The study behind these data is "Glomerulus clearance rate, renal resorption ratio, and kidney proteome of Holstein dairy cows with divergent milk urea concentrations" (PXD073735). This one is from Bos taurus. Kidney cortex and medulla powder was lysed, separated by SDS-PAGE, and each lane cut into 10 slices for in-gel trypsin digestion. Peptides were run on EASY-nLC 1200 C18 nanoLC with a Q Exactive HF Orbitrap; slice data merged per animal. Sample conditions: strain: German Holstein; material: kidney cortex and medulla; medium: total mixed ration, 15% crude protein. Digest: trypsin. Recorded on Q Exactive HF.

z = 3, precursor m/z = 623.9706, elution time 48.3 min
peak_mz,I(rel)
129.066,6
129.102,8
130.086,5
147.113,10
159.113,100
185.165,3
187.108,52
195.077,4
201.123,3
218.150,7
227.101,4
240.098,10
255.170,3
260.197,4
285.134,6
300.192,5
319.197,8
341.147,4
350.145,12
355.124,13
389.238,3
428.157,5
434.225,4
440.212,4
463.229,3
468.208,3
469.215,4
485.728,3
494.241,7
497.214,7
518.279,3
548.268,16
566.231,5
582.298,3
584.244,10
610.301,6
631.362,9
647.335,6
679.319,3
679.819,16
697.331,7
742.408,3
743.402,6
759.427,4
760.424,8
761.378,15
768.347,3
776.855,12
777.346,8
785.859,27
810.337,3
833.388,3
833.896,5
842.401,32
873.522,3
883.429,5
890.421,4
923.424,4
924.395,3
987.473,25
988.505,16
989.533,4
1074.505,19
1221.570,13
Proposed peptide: SVLPDHFSPENVNDTAK
Match confidence: confident, 99%
Modifications: none; Theoretical neutral mass: 1868.8905 Da; Bonds covered: 14 of 16; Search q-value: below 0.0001; Protein match: VPS35 endosomal protein-sorting factor-like (VPS35L, A0ABI0NJF3); Order not fixed by the main ion series: S1-V2, P4-D5
Labelled peaks:
mz,ion
147.113,y1
218.150,y2
319.197,y3
434.225,y4
548.268,y5
647.335,y6
761.378,y7
890.421,y8
987.473,y9
494.241,y9(2+)
1074.505,y10
1221.570,y11
679.819,y12(2+)
785.859,y14(2+)
842.401,y15(2+)
187.108,b2
300.192,b3
883.429,b8
129.102,y1-H2O
130.086,y1-NH3
201.123,y2-NH3
485.728,y9-NH3(2+)
776.855,y14-H2O(2+)
777.346,y14-NH3(2+)
833.896,y15-NH3(2+)
159.113,a2
227.101,internal-PE
285.134,internal-HF
341.147,internal-PEN
350.145,internal-PDH
440.212,internal-PENV
463.229,internal-LPDH
469.215,internal-HFSP
497.214,internal-PDHF
584.244,internal-PDHFS
Probably mixed in: EQDLQLEELK (2+), giving y2 260.197, y3 389.238, y4 518.279, y5 631.362, y6 759.427